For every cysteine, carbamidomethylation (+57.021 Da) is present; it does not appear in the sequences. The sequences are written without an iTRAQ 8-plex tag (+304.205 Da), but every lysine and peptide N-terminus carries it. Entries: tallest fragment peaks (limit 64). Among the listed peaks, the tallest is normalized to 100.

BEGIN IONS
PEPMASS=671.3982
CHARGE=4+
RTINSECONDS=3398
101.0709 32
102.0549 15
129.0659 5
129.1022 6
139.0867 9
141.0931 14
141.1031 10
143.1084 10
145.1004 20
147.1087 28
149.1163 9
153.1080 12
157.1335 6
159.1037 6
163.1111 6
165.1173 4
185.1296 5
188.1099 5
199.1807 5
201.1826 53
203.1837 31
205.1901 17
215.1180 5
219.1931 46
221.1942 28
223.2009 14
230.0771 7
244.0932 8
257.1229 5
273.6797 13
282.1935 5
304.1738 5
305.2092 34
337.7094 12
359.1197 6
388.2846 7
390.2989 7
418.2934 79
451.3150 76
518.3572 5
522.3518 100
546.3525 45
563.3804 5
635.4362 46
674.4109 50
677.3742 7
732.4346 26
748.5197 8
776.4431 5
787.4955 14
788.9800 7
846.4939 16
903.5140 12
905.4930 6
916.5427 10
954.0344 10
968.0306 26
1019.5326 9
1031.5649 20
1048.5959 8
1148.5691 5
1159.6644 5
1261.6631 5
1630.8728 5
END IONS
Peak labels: [(451.3150, "y1"), (522.3518, "y2"), (635.4362, "y3"), (748.5197, "y4"), (418.2934, "b1"), (546.3525, "b2"), (674.4109, "b3"), (787.4955, "b4"), (916.5427, "b5"), (1031.5649, "b6"), (732.4346, "b7(2+)"), (788.9800, "b8(2+)"), (846.4939, "b9(2+)"), (903.5140, "b10(2+)"), (968.0306, "b11(2+)"), (390.2989, "a1"), (518.3572, "a2"), (157.1335, "LA-CO internal"), (185.1296, "LA internal"), (230.0771, "N(+0.98)N internal"), (244.0932, "NE internal"), (257.1229, "QQ internal"), (359.1197, "N(+0.98)NE internal"), (677.3742, "EDK internal"), (776.4431, "DKLN(+0.98) internal"), (101.0709, "immonium Q"), (102.0549, "immonium E"), (305.2092, "tag ion")]
Interpretation: LQQLEDKLN(+0.98)NELLAK 80% / LQQLEDKLNN(+0.98)ELLAK 20%
Positional isomers that this scan does not fully resolve.
Precursor neutral mass: 2681.564 Da

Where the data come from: The sample was taken from Capra hircus. Sample conditions: strain: Anhui white goat; material: ovary; itraq mix: prepubertal and pubertal ovaries. The digest was prepared with trypsin. Acquisition instrument: Q Exactive HF.